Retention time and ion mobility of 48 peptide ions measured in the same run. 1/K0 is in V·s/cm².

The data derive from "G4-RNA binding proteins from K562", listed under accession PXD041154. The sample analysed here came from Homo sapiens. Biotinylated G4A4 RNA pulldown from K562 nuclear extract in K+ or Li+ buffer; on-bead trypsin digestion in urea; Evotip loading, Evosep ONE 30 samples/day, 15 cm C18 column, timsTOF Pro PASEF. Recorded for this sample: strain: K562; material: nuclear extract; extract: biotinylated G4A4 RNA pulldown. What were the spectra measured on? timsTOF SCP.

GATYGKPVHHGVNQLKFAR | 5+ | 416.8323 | 12.7 min | 0.733
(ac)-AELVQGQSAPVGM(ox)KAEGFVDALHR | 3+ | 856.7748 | 32.5 min | 1.045
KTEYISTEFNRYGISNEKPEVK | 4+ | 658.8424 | 20.9 min | 0.906
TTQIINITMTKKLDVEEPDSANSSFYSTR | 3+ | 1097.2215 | 29.2 min | 1.148
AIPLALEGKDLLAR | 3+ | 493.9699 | 30.3 min | 0.783
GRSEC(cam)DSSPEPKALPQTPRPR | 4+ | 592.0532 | 12.6 min | 0.879
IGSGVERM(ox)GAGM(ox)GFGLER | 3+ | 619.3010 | 19.0 min | 0.810
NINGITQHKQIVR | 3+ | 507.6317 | 12.5 min | 0.778
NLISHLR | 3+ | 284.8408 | 16.8 min | 0.652
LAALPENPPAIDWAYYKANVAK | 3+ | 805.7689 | 33.0 min | 0.926
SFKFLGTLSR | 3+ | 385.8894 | 26.8 min | 0.722
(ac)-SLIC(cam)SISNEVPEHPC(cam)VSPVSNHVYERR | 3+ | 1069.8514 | 30.5 min | 1.086
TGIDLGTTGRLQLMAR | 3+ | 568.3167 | 28.3 min | 0.800
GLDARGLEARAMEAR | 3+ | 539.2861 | 22.5 min | 0.827
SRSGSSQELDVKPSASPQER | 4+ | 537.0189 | 11.8 min | 0.805
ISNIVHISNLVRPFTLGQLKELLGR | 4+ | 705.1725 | 41.8 min | 0.957
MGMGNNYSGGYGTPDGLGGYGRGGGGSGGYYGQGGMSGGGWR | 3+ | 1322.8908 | 28.8 min | 1.093
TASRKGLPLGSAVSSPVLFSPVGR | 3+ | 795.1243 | 28.2 min | 0.940
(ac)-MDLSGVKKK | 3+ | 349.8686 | 15.2 min | 0.675
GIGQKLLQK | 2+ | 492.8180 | 15.2 min | 0.825
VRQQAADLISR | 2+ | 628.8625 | 14.2 min | 0.919
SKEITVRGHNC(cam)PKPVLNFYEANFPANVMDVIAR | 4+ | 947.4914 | 35.3 min | 0.976
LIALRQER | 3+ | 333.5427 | 14.0 min | 0.683
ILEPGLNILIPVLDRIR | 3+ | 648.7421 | 42.7 min | 0.923
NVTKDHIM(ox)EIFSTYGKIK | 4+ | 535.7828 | 26.7 min | 0.794
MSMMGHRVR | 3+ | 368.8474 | 12.2 min | 0.685
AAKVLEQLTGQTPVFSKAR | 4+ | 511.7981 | 24.6 min | 0.811
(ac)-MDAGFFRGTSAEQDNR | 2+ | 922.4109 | 29.8 min | 1.135
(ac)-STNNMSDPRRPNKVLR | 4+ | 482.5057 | 12.9 min | 0.758
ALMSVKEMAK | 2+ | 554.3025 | 16.8 min | 0.884
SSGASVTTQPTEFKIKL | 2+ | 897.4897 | 26.9 min | 1.090
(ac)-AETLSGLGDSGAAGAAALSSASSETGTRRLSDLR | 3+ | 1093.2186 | 32.7 min | 1.173
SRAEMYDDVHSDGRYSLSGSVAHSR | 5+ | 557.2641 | 16.6 min | 0.820
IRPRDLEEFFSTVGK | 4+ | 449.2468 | 34.5 min | 0.749
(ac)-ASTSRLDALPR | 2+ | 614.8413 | 21.3 min | 0.901
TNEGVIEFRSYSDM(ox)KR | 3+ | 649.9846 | 18.8 min | 0.864
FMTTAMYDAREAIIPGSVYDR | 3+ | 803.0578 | 32.6 min | 0.919
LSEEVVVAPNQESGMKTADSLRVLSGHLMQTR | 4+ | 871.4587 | 31.7 min | 1.045
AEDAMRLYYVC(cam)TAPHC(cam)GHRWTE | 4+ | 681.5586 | 23.0 min | 0.872
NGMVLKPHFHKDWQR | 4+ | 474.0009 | 15.5 min | 0.777
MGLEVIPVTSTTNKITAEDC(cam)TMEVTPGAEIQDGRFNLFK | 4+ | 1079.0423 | 38.3 min | 1.159
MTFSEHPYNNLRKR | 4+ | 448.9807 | 14.8 min | 0.752
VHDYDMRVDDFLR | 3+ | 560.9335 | 26.9 min | 0.796
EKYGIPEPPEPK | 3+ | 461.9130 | 19.0 min | 0.788
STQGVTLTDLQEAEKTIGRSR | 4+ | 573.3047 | 29.0 min | 0.792
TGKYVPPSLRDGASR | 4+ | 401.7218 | 13.2 min | 0.749
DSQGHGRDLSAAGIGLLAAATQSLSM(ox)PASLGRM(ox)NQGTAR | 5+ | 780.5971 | 38.5 min | 1.029
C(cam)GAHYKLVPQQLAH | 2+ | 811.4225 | 17.2 min | 1.035